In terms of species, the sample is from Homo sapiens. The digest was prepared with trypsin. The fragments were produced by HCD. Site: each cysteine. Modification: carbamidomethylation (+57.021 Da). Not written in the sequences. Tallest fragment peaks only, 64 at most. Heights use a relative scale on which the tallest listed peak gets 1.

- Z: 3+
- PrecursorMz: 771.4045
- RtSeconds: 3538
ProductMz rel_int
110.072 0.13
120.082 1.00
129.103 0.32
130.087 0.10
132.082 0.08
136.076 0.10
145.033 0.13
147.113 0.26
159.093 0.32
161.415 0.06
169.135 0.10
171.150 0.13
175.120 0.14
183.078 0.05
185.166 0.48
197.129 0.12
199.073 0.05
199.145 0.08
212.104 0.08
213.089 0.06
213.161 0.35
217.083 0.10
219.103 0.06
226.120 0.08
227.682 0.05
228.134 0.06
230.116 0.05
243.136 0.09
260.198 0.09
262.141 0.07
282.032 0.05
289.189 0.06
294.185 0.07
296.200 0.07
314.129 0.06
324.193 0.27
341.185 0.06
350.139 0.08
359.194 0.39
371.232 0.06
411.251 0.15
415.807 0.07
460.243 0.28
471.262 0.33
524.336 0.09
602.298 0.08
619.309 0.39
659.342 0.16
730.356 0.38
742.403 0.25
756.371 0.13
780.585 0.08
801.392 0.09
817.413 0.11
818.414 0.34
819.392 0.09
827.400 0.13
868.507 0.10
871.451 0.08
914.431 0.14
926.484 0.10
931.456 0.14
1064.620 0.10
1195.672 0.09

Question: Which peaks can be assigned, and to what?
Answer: 147.113 = y1 +K, 262.141 = y2 +D, 359.194 = y3 +P, 460.243 = y4 +T, 659.342 = y6 +AQ, 817.413 = y8 +SA, 931.456 = y9 +N, 324.193 = b3 +[-17.0265]-QIV, 471.262 = b4 +F, 868.507 = b7 +LQR, 1064.620 = b9 +PV, 1195.672 = b10 +M, 129.103 = y1-H2O, 130.087 = y1-NH3, 341.185 = y3-H2O, 914.431 = y9-NH3, 197.129 = a2, 296.200 = a3, 185.166 = internal-IV-CO, 212.104 = internal-QT-H2O, 213.089 = internal-PD, 213.161 = internal-IV, 230.116 = internal-QT, 120.082 = F immonium, 159.093 = W immonium

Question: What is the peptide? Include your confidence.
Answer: [-17.0265]-QIVFLQRPVMWNSAAQTPDK
Probability correct: 0.99

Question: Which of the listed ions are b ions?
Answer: b3, b4, b7, b9 and b10.